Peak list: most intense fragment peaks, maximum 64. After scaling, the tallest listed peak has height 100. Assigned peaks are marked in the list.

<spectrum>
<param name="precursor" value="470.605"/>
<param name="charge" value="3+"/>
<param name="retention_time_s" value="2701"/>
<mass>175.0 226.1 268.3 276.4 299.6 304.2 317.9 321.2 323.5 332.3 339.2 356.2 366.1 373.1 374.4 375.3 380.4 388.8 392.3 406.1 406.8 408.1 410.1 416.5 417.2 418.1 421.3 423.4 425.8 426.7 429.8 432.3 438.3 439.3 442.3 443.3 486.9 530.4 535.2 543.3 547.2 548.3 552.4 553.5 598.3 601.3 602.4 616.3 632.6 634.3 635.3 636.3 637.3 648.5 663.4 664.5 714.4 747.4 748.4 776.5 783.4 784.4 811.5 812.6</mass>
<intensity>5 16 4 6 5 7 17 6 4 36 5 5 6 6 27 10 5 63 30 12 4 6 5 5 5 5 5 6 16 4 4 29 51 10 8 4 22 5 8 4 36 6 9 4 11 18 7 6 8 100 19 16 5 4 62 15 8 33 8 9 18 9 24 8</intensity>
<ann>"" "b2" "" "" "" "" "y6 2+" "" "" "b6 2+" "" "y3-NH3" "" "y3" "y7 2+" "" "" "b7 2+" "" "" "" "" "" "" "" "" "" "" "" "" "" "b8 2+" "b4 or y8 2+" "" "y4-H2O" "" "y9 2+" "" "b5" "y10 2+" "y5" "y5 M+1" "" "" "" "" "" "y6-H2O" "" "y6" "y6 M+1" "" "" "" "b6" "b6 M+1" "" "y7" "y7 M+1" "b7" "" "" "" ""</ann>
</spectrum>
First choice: KPVIPQISSSPEK 99%
Modified residues: none
Formula: C63H108N16O20
Calculated mass: 1408.7926 Da
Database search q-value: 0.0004
Order not shown by the fragments: K1-P2, P11-K13

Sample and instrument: Organisms in this study: Mesomycoplasma hyopneumoniae 232 and Mycoplasma feriruminatoris. Washed cell pellets lysed in urea or SDS (FASP) buffer, reduced, alkylated, digested with Lys-C then trypsin, C18 desalted; nanoLC C18 120 min gradient on LTQ-Orbitrap Velos Pro, positive DDA top-20 CID. Proteins were subjected to digestion with trypsin. MS/MS on LTQ Orbitrap Velos, fragmentation by CID. Fragment masses are of low resolution, good to about 0.5 m/z.